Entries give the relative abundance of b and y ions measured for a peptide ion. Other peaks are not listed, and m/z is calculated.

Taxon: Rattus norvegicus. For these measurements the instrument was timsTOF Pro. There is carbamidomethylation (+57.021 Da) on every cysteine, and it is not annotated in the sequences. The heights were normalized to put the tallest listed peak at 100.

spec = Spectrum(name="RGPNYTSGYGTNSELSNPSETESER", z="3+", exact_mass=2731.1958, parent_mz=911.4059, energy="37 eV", mz=np.array([391.194, 467.709, 520.236, 524.731, 527.241, 568.247, 588.289, 621.284, 624.789, 634.786, 678.302, 689.337, 742.824, 750.326, 776.369, 799.366, 833.390, 837.358, 840.371, 842.882, 868.882, 899.903, 934.411, 991.946, 996.453, 1022.440, 1048.454, 1056.467, 1106.991, 1135.486, 1154.522, 1215.028, 1248.570, 1268.565, 1597.724]), intensity=np.array([64, 87, 53, 53, 67, 50, 28, 40, 55, 95, 100, 7, 64, 35, 50, 40, 37, 32, 56, 37, 70, 55, 100, 49, 67, 48, 79, 54, 65, 62, 27, 33, 32, 38, 49]), ion=["y3+", "y8++", "y4+", "y9++", "b10++", "y10++", "b5+", "y5+", "y11++", "b12++", "b13++", "b6+", "b14++", "y6+", "b7+", "b15++", "b8+", "y7+", "y15++", "b16++", "y16++", "b17++", "y8+", "b19++", "b9+", "y19++", "y9+", "b20++", "b21++", "y10+", "b11+", "b23++", "y11+", "b12+", "b15+"])

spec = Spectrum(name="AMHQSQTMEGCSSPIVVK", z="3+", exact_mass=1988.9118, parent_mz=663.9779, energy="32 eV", mz=np.array([340.144, 345.250, 392.674, 458.194, 468.202, 522.716, 538.276, 551.226, 555.386, 603.797, 642.419, 654.320, 683.293, 718.350, 729.451, 784.341, 889.481, 915.381, 946.503, 1044.424, 1075.545, 1206.586, 1307.633]), intensity=np.array([45, 41, 63, 56, 47, 57, 100, 60, 93, 43, 52, 39, 42, 24, 99, 36, 89, 39, 44, 36, 23, 11, 13]), ion=["b3+", "y3+", "b7++", "b8++", "b4+", "b9++", "y10++", "b10++", "y5+", "y11++", "y6+", "y12++", "b6+", "y13++", "y7+", "b7+", "y8+", "b8+", "y9+", "b9+", "y10+", "y11+", "y12+"])

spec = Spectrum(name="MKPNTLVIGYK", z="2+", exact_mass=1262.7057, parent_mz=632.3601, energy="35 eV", mz=np.array([260.143, 310.176, 367.198, 480.282, 579.350, 692.434, 784.439, 793.482, 897.523, 907.525, 1004.578]), intensity=np.array([33, 26, 40, 10, 8, 22, 29, 30, 39, 26, 100]), ion=["b2+", "y2+", "y3+", "y4+", "y5+", "y6+", "b7+", "y7+", "b8+", "y8+", "y9+"])

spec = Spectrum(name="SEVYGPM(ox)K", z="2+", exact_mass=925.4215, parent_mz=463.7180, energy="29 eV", mz=np.array([294.148, 316.150, 391.201, 448.222, 611.286, 710.354]), intensity=np.array([100, 72, 81, 29, 37, 44]), ion=["y2+", "b3+", "y3+", "y4+", "y5+", "y6+"])

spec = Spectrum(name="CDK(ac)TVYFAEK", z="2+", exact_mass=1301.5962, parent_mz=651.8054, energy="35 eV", mz=np.array([276.065, 276.155, 347.193, 446.170, 494.261, 547.218, 646.286, 657.324, 756.393, 809.350, 857.440, 1027.546, 1142.573]), intensity=np.array([86, 61, 60, 90, 58, 19, 18, 70, 100, 36, 87, 49, 18]), ion=["b2+", "y2+", "y3+", "b3+", "y4+", "b4+", "b5+", "y5+", "y6+", "b6+", "y7+", "y8+", "y9+"])

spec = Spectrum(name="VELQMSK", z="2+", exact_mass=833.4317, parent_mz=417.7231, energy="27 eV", mz=np.array([229.118, 365.185, 493.244, 606.328, 688.333, 735.371]), intensity=np.array([100, 70, 97, 92, 78, 95]), ion=["b2+", "y3+", "y4+", "y5+", "b6+", "y6+"])

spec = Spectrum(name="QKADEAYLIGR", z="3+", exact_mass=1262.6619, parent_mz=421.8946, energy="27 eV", mz=np.array([328.198, 345.224, 443.225, 458.309, 572.267, 621.372, 643.305, 692.409, 806.368, 936.479]), intensity=np.array([67, 59, 76, 100, 55, 69, 27, 76, 41, 18]), ion=["b3+", "y3+", "b4+", "y4+", "b5+", "y5+", "b6+", "y6+", "b7+", "y8+"])

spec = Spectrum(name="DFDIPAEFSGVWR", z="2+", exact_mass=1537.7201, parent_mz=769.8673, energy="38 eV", mz=np.array([263.103, 361.198, 378.130, 491.214, 517.288, 588.266, 604.320, 659.304, 751.389, 880.431, 951.468, 1022.447, 1048.521, 1276.632]), intensity=np.array([29, 23, 100, 40, 12, 22, 15, 38, 11, 27, 14, 17, 63, 15]), ion=["b2+", "y2+", "b3+", "b4+", "y4+", "b5+", "y5+", "b6+", "y6+", "y7+", "y8+", "b9+", "y9+", "y11+"])

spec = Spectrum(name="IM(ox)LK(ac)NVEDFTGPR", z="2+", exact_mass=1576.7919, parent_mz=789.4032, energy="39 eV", mz=np.array([261.127, 329.193, 374.211, 430.241, 544.316, 577.309, 658.359, 692.336, 757.428, 821.379, 886.470, 920.447, 1034.490, 1204.596, 1317.680]), intensity=np.array([71, 27, 64, 44, 54, 62, 67, 100, 56, 72, 67, 54, 58, 74, 9]), ion=["b2+", "y3+", "b3+", "y4+", "b4+", "y5+", "b5+", "y6+", "b6+", "y7+", "b7+", "y8+", "y9+", "y10+", "y11+"])